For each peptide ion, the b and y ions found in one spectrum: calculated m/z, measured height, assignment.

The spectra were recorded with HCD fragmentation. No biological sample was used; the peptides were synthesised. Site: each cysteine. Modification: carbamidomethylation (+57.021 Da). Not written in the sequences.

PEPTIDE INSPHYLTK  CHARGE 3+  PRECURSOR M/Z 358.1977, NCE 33
147.113	100	y1
228.134	11	b2
248.160	98	y2
331.187	75	y5++
361.245	31	y3
379.713	39	y6++
413.216	11	b7++
524.308	77	y4
661.367	48	y5
758.420	35	y6

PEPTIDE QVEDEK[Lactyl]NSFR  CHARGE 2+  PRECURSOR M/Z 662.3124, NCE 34
175.119	20	y1
228.134	10	b2
322.187	11	y2
357.177	2	b3
362.193	1	y5++
409.219	21	y3
426.714	1	y6++
472.204	1	b4
523.262	44	y4
601.246	1	b5
723.378	36	y5
801.362	1	b6
852.421	40	y6
967.448	54	y7
1096.491	100	y8
1195.559	10	y9

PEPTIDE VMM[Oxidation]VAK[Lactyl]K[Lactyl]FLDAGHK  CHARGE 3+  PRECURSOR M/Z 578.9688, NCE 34
147.113	14	y1
206.619	1	y4++
231.116	15	b2
264.132	1	y5++
284.172	20	y2
320.674	4	y6++
341.193	18	y3
378.152	40	b3
412.230	51	y4
474.748	2	b7++
477.220	16	b4
494.267	2	y8++
527.257	61	y5
548.257	17	b5
594.325	15	y9++
629.843	12	y10++
640.341	63	y6
679.377	6	y11++
748.373	23	b6
752.895	2	y12++
787.410	100	y7
818.415	2	y13++
948.489	7	b7
987.526	54	y8
1187.642	20	y9
1258.679	29	y10
1357.747	5	y11